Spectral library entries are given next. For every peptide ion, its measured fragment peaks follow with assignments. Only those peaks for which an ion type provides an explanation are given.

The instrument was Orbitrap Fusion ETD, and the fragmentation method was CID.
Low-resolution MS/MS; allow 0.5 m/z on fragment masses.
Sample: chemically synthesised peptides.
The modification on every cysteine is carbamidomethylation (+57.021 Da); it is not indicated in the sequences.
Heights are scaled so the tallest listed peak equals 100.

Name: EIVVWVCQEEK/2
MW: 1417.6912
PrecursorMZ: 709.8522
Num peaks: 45
215.14 4 a2
243.11 7 b2
324.18 13 b3-H2O
342.23 16 b3
387.19 3 y3-H2O
405.17 3 y3
413.25 4 a4
423.21 15 b4-H2O
424.20 2 b4-H2O isotope
441.24 15 b4
442.24 2 b4 isotope
489.76 5 y7 2+
533.24 6 y4
539.45 7 y8 2+
588.91 9 y9 2+
599.35 3 a5
609.32 22 b5-H2O
610.34 4 b5-H2O isotope
627.40 16 b5
628.35 3 b5 isotope
675.26 2 y5-H2O
676.19 3 y5-NH3
693.23 43 y5
694.28 7 y5 isotope
726.40 12 b6
727.40 3 b6 isotope
774.31 2 y6-H2O
775.33 2 y6-NH3
792.30 48 y6
793.29 9 y6 isotope
886.41 4 b7
887.41 1 b7 isotope
960.33 3 y7-H2O
961.34 4 y7-NH3
978.37 100 y7
979.26 24 y7 isotope
1014.40 5 b8
1077.41 37 y8
1078.35 10 y8 isotope
1143.42 5 b9
1144.42 1 b9 isotope
1176.48 14 y9
1177.45 5 y9 isotope
1272.47 8 b10
1273.52 3 b10 isotope
Estimated confidence: secure

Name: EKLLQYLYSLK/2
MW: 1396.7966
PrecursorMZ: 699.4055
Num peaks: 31
240.10 5 b2-H2O
258.05 2 b2
347.10 4 y3
353.19 4 b3-H2O
371.13 6 b3
466.25 4 b4-H2O
484.25 3 b4
510.22 7 y4
511.20 1 y4 isotope
594.27 2 b5-H2O
612.31 2 b5
623.30 6 y5
624.24 1 y5 isotope
634.90 7 y10 2+
690.51 100 prec-H2O 2+
757.36 2 b6-H2O
786.34 18 y6
787.37 3 y6 isotope
870.42 3 b7-H2O
888.41 2 b7
896.36 1 y7-H2O
897.38 3 y7-NH3
914.42 20 y7
915.42 4 y7 isotope
1027.47 22 y8
1028.46 4 y8 isotope
1033.41 2 b8-H2O
1051.47 3 b8
1138.50 1 b9
1140.53 21 y9
1141.49 5 y9 isotope
Estimated confidence: secure

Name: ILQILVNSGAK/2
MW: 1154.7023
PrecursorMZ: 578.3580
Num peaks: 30
199.04 20 a2
227.09 30 b2
275.12 13 y3
355.16 67 b3
362.14 64 y4
440.26 13 a4
451.17 11 b4-NH3
465.32 100 y9 2+
468.24 55 b4
469.25 11 b4 isotope
476.16 78 y5
477.14 16 y5 isotope
521.92 21 y10 2+
553.33 19 a5
563.40 9 b5-H2O
564.26 12 b5-NH3
569.23 63 prec-H2O 2+
680.38 55 b6
681.38 15 b6 isotope
688.33 86 y7
689.34 17 y7 isotope
777.43 11 b7-NH3
794.43 31 b7
795.43 11 b7 isotope
801.44 95 y8
802.40 20 y8 isotope
881.45 15 b8
929.42 80 y9
930.39 19 y9 isotope
1009.46 19 b10
Estimated confidence: secure

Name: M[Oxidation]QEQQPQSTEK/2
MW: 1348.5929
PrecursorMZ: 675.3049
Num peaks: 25
276.07 13 b2 or y2
387.08 4 b3-H2O
405.10 14 b3
464.20 17 y4
533.17 19 b4
534.20 5 b4 isotope
592.27 4 y5
661.19 41 b5
662.21 9 b5 isotope
666.77 51 prec-H2O 2+
689.24 100 y6
690.22 24 y6 isotope
799.28 3 y7-H2O
800.29 10 y7-NH3
801.32 3 y7-NH3 isotope
817.29 24 y7
818.35 5 y7 isotope
886.32 9 b7
928.39 7 y8-NH3
929.27 3 y8-NH3 isotope
945.32 26 y8
946.36 5 y8 isotope
973.33 4 b8
1074.37 28 b9 or y9
1203.35 6 b10
Estimated confidence: secure

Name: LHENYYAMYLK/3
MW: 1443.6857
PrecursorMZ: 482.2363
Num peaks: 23
260.16 2 y2
313.19 16 y5 2+
329.05 7 b5 2+
394.63 17 y6 2+
410.60 42 b6 2+
423.21 12 y3
424.10 3 y3 isotope
437.68 20 b7-NH3 2+ or b7-H2O 2+
446.15 20 b7 2+
494.17 4 b4
511.85 6 b8 2+
554.24 29 y4
555.16 9 y4 isotope
625.24 100 y5
626.26 24 y5 isotope
657.20 39 b5
658.21 11 b5 isotope
788.27 17 y6
789.30 5 y6 isotope
820.34 7 b6
821.33 3 b6 isotope
891.29 4 b7
892.32 2 b7 isotope
Estimated confidence: secure

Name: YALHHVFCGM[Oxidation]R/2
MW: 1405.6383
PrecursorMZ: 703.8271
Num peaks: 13
457.22 11 a4
485.21 19 b4
521.16 8 y4-H2O
530.22 26 y8 2+
539.15 19 y4
622.26 29 b5
686.24 90 y5
687.25 15 y5 isotope
694.54 100 prec-H2O 2+
721.31 25 b6
785.27 22 y6
922.34 43 y7
923.32 7 y7 isotope
Estimated confidence: secure